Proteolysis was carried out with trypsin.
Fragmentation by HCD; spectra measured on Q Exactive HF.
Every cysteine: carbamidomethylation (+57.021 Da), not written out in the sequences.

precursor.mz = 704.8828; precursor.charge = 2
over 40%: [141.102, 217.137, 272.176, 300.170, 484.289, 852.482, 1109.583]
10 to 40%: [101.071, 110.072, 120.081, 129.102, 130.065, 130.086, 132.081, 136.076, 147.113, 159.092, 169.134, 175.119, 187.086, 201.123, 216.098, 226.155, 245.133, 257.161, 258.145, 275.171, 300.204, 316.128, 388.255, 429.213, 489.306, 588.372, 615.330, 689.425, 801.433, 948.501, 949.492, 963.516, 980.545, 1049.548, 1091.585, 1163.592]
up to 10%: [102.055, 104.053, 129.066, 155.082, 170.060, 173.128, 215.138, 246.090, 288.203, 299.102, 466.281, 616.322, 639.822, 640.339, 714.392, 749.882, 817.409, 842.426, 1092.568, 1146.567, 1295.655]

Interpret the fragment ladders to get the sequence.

Precursor m/z 704.8828, charge 2+, neutral mass 1407.751 Da.

Beginning at water plus a proton (19.018), read the y ions from the C-terminus:
y1 147.113: +128.095 = K
y2 275.171: +128.058 = Q
y3 388.255: +113.084 = L/I
y4 489.306: +101.051 = T
y5 588.372: +99.066 = V
y6 689.425: +101.053 = T
y7 852.482: +163.057 = Y
y8 980.545: +128.063 = Q
y9 1109.583: +129.038 = E
y10 1295.655: +186.072 = W
Intact peptide (MH+) less the final y ion: 113.10 = L/I

b series read N-terminus first; origin at a proton (1.007):
b2 300.170: +299.163 = possibly L/I + W (order not shown)
b3 429.213: +129.043 = E

Match = IWEQYTVTLQK, mass (calc.) = 1407.740 Da. The ladders do not distinguish L from I.

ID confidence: 99%
Interpreted peaks: 101.07 -> Imm-Q | 102.06 -> Imm-E | 129.10 -> y1-H2O | 130.09 -> y1-NH3 | 136.08 -> Imm-Y | 147.11 -> y1 | 159.09 -> Imm-W | 173.13 -> int. TV-CO | 201.12 -> int. TV | 215.14 -> int. TL | 257.16 -> y2-H2O | 258.15 -> y2-NH3 | 272.18 -> a2 | 275.17 -> y2 | 300.17 -> b2 | 316.13 -> int. WE | 388.26 -> y3 | 429.21 -> b3 | 489.31 -> y4 | 588.37 -> y5 | 639.82 -> y10-NH3^2 | 689.43 -> y6 | 852.48 -> y7 | 963.52 -> y8-NH3 | 980.55 -> y8 | 1092.57 -> y9-NH3 | 1109.58 -> y9 | 1295.66 -> y10